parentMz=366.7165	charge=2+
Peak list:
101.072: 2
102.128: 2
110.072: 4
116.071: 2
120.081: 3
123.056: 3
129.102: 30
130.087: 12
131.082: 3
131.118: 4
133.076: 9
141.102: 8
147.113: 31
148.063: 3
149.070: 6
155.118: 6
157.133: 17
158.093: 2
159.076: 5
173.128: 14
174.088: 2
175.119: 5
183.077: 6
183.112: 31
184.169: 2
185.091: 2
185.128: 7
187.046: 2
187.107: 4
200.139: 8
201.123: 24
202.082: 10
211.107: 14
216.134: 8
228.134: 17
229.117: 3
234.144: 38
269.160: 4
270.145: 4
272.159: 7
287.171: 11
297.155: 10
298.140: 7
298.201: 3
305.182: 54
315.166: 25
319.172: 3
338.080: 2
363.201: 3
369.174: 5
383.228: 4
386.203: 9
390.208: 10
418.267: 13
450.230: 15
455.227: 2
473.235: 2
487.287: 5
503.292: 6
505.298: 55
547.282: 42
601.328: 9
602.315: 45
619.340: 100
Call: INSLASK 0.99
Precursor error: +0.9 ppm
Backbone bonds with an ion: 6 of 6
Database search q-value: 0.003
Protein: Fructose-bisphosphate aldolase B (aldob, Q8JH71)
Protein positions: 334-340
Neutral mass: 731.418 Da
Order taken from the database: none
Annotation: 147.11: y1, 234.14: y2, 305.18: y3, 418.27: y4, 505.30: y5, 619.34: y6, 228.13: b2, 315.17: b3, 129.10: y1-H2O, 130.09: y1-NH3, 216.13: y2-H2O, 201.12: y4-NH3 2+, 487.29: y5-H2O, 601.33: y6-H2O, 602.32: y6-NH3, 211.11: b2-NH3, 297.16: b3-H2O, 298.14: b3-NH3, 200.14: a2, 287.17: a3, 131.08: internal AS-CO, 157.13: internal LA-CO, 159.08: internal AS, 174.09: internal NS-CO, 185.13: internal LA, 202.08: internal NS, 272.16: internal SLA, 386.20: internal NSLA

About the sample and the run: Derived from Danio rerio. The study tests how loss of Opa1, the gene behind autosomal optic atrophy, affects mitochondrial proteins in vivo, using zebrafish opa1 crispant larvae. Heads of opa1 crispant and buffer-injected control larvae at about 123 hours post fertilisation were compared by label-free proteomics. The sample: material: larval heads. Protein digestion was performed with trypsin. Source instrument: Q Exactive. The software merged each recognised isotope cluster into one peak at charge 1.